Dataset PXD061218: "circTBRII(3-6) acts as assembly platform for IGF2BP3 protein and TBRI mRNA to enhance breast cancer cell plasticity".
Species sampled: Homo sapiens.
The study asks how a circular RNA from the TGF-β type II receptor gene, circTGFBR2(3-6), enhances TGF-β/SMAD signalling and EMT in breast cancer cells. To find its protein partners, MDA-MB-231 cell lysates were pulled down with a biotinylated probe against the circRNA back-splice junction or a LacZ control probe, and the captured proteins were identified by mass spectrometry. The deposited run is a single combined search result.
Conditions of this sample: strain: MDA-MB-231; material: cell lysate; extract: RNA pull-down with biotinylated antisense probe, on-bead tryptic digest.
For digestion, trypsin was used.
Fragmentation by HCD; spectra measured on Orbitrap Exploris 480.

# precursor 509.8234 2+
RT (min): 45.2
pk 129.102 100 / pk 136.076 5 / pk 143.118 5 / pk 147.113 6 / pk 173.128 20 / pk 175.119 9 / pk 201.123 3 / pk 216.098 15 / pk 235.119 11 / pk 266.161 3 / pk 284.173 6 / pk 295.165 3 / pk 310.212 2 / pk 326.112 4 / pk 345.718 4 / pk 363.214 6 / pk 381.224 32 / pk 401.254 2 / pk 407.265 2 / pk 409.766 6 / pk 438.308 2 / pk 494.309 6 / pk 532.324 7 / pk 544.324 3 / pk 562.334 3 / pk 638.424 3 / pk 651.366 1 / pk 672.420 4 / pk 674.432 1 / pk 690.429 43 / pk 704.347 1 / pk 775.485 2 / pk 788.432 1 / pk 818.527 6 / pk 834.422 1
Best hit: SLKPVLPHK
Match confidence: 0.99
PTMs: none | Monoisotopic mass: 1017.6335 Da | Share of listed intensity explained: 81% | Protein: DNA ligase 3 (LIG3, P49916) | Neutral mass: 1017.632 Da | Residues whose order the peaks leave open: S1-L2, P4-V5
Identified fragments: 129.10 (y1-H2O+), 147.11 (y1+), 173.13 (a2+), 201.12 (b2+), 235.12 (internal-PH), 266.16 (y2-H2O+), 284.17 (y2+), 310.21 (internal-PVL), 345.72 (y6++), 363.21 (y3-H2O+), 381.22 (y3+), 401.25 (y7-NH3++), 407.27 (internal-PVLP), 409.77 (y7++), 438.31 (internal-LKPV), 494.31 (y4+), 544.32 (internal-PVLPH), 638.42 (b6+), 690.43 (y6+), 818.53 (y7+)